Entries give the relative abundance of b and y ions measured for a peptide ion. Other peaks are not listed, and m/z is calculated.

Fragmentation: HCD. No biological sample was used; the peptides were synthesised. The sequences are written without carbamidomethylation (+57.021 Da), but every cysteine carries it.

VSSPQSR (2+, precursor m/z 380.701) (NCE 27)
175.119 11 y1
187.108 21 b2
244.135 44 y4 2+
262.151 8 y2
287.651 16 y5 2+
371.193 2 b4
390.210 12 y3
487.262 67 y4
574.294 86 y5
661.326 100 y6

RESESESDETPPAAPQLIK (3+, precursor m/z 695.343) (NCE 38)
147.113 18 y1
260.197 7 y2
286.151 2 b2
373.281 8 y3
419.263 38 y8 2+
467.790 53 y9 2+
502.226 20 b4
575.728 3 b10 2+
589.258 13 b5
598.392 53 y5
669.429 17 y6
718.300 33 b6
740.466 18 y7
805.332 14 b7
837.519 69 y8
920.359 100 b8
934.572 64 y9
1035.620 2 y10
1049.402 50 b9
1150.449 19 b10

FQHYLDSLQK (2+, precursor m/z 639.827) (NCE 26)
147.113 8 y1
275.171 6 y2
276.134 21 b2
413.193 22 b3
475.287 15 y4
502.264 100 y8 2+
566.293 5 y9 2+
566.775 1 b9 2+
576.257 6 b4
590.314 7 y5
689.341 4 b5
703.398 16 y6
804.367 9 b6
866.462 34 y7
891.400 6 b7
1003.521 54 y8
1132.542 6 b9

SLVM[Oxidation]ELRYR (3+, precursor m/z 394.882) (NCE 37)
175.119 69 y1
201.123 49 b2
304.187 100 y4 2+
338.182 23 y2
368.709 17 y5 2+
442.226 20 y6 2+
491.761 26 y7 2+
607.367 6 y4
736.410 11 y5

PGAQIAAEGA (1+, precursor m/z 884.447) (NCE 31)
155.081 3 b2
226.119 14 b3
354.177 100 b4
418.193 4 y5
467.261 53 b5
538.298 40 b6
609.336 27 b7
738.378 21 b8
795.400 4 b9

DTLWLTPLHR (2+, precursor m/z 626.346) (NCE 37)
175.119 36 y1
217.082 33 b2
330.166 17 b3
425.262 4 y3
516.245 12 b4
522.315 70 y4
623.362 78 y5
629.329 3 b5
736.446 100 y6
922.526 56 y7
1035.610 7 y8

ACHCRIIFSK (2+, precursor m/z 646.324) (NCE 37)
147.113 60 y1
232.075 16 b2
234.145 92 y2
343.137 100 b5 2+
369.134 17 b3
381.213 50 y3
399.679 89 b6 2+
456.221 36 b7 2+
494.297 7 y4
529.165 8 b4
529.755 11 b8 2+
530.790 27 y8 2+
573.271 3 b9 2+
610.805 13 y9 2+
685.266 54 b5
763.482 9 y6
798.350 35 b6
911.434 40 b7
923.513 41 y7
1058.502 24 b8
1060.572 40 y8